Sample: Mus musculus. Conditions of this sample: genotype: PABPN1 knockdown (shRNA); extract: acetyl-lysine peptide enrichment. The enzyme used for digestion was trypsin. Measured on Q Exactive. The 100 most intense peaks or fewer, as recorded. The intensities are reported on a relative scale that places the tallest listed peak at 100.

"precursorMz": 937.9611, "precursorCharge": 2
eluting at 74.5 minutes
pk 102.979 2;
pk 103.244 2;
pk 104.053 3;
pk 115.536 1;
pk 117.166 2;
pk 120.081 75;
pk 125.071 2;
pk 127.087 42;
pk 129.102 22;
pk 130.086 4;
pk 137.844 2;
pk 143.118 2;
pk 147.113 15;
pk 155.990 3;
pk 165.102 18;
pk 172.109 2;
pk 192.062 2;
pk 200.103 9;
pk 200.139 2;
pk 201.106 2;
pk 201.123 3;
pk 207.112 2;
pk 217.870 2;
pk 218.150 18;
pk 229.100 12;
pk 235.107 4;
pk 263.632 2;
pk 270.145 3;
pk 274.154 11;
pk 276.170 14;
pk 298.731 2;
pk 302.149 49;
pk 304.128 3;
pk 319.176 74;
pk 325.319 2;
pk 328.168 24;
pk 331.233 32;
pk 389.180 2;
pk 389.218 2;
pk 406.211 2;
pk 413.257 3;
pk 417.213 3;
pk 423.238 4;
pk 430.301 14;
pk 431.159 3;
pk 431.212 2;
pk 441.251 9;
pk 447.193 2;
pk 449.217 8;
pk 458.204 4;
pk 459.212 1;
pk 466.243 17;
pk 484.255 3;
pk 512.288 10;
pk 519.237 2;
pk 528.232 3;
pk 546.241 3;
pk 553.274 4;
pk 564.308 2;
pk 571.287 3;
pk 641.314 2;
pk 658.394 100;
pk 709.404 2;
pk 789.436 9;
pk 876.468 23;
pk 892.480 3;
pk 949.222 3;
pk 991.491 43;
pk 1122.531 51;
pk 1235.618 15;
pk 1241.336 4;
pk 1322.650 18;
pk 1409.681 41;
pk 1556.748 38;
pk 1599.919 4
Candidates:
#1 FK(+43.01)FSSLMDSMPMVLAK: 90%
Calculated monoisotopic mass: 1873.9140 Da
Mass error: -3.4 ppm
Protein match: Nebulin (Neb, A0A571BF58)
Protein positions: 2692-2707
Order not shown by the fragments: F1-K2, P11-M12
Marked peaks: 104.053 -> immonium M, 120.081 -> immonium F, 129.102 -> y1-H2O, 130.086 -> y1-NH3, 147.113 -> y1, 200.139 -> y2-H2O, 201.106 -> internal-MP-CO, 201.123 -> y2-NH3, 207.112 -> internal-FS-CO, 218.150 -> y2, 229.100 -> internal-MP, 235.107 -> internal-FS, 302.149 -> b2-NH3, 319.176 -> b2, 328.168 -> internal-PMV, 331.233 -> y3, 406.211 -> internal-K(+43.01)FS, 430.301 -> y4, 431.159 -> internal-DSMP, 441.251 -> internal-PMVL, 447.193 -> internal-SLMD, 449.217 -> b3-NH3, 459.212 -> internal-MPMV, 466.243 -> b3, 512.288 -> internal-PMVLA, 553.274 -> b4, 658.394 -> y6, 789.436 -> y7, 876.468 -> y8, 991.491 -> y9, 1122.531 -> y10, 1235.618 -> y11, 1322.650 -> y12, 1409.681 -> y13, 1556.748 -> y14